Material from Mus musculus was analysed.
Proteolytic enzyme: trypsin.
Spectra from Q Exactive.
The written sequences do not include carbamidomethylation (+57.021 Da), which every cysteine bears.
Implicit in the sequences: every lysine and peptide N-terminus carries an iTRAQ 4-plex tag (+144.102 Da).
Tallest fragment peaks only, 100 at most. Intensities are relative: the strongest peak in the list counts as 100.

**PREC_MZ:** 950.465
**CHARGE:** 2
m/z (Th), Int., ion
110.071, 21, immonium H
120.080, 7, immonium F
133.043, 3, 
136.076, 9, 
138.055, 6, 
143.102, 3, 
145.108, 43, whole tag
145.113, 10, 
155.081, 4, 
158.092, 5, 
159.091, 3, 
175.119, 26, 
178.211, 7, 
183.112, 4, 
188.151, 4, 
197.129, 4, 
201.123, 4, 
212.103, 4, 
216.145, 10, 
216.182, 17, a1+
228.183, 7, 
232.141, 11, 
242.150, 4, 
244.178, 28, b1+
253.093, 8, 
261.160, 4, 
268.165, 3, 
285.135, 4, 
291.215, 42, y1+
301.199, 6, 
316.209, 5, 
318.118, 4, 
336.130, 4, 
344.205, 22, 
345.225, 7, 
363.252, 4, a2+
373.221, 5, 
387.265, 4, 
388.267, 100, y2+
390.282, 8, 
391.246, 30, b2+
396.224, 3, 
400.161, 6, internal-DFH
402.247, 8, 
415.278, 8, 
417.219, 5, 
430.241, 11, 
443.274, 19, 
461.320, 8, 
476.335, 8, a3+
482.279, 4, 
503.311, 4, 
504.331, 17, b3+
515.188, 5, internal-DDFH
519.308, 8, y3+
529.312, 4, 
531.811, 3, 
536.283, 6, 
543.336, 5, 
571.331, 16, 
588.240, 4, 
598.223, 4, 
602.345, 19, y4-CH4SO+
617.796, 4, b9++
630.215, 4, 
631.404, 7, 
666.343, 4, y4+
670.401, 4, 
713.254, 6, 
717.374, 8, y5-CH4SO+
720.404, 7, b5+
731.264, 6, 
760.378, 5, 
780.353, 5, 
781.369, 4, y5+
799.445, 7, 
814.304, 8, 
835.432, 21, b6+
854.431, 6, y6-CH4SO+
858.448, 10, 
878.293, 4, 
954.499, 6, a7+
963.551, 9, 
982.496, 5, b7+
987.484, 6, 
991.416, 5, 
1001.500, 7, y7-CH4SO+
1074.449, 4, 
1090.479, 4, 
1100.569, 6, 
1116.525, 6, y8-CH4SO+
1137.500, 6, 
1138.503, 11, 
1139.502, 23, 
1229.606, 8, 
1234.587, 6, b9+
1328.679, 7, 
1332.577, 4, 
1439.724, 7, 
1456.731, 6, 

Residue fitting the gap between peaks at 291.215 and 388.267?
A gap of 97.052 fits proline (P), residue mass 97.053.

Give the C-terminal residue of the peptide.
Residue: lysine (K).

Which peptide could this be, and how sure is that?
- VFITDDFHDM(+15.99)MPK (0.98)